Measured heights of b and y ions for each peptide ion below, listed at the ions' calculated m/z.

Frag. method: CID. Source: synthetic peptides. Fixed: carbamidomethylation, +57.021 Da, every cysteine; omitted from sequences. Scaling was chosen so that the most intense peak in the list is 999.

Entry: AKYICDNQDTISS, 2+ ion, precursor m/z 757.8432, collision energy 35
306.166 40 y3
407.214 30 y4
476.287 90 b4
497.227 50 b8++
522.241 90 y5
554.740 80 b9++
605.264 270 b10++
636.317 210 b5
650.299 100 y6
661.806 789 b11++
705.322 999 b12++
722.325 160 y12++
751.344 20 b6
865.387 90 b7
879.369 90 y8
993.446 270 b8
1039.400 60 y9
1108.473 210 b9
1209.521 240 b10
1322.604 300 b11

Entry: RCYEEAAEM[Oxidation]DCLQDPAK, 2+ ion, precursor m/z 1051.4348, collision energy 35
315.203 208 y3
430.230 42 y4
609.245 83 b4
738.288 166 b5
809.325 83 b6
831.403 500 y7
880.362 125 b7
946.430 83 y8
973.384 83 y16++
1009.404 333 b8
1093.465 83 y9
1156.440 83 b9
1271.467 458 b10
1364.582 125 y12
1493.625 42 y13
1544.581 83 b12
1672.640 125 b13
1787.667 999 b14

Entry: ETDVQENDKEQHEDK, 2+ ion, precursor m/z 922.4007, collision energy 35
391.182 10 y3
445.193 20 b4
528.241 80 y4
636.279 20 y10++
656.300 40 y5
700.308 20 y11++
727.313 30 b12++
749.842 80 y12++
785.342 80 y6
791.834 60 b13++
807.356 40 y13++
849.348 280 b14++
857.879 70 y14++
913.437 999 y7
931.364 10 b8
1028.464 30 y8
1142.507 100 y9
1188.501 20 b10
1271.550 60 y10
1316.560 60 b11
1399.608 20 y11
1453.619 30 b12
1582.662 20 b13

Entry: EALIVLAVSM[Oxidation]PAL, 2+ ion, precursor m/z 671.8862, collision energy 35
300.192 310 y3
314.171 20 b3
427.255 50 b4
447.227 130 y4
526.324 190 b5
534.259 699 y5
633.328 999 y6
639.408 350 b6
704.365 300 y7
710.445 919 b7
809.513 839 b8
817.449 270 y8
896.545 180 b9
916.517 110 y9
1029.601 20 y10
1043.581 340 b10
1142.685 30 y11
1211.670 30 b12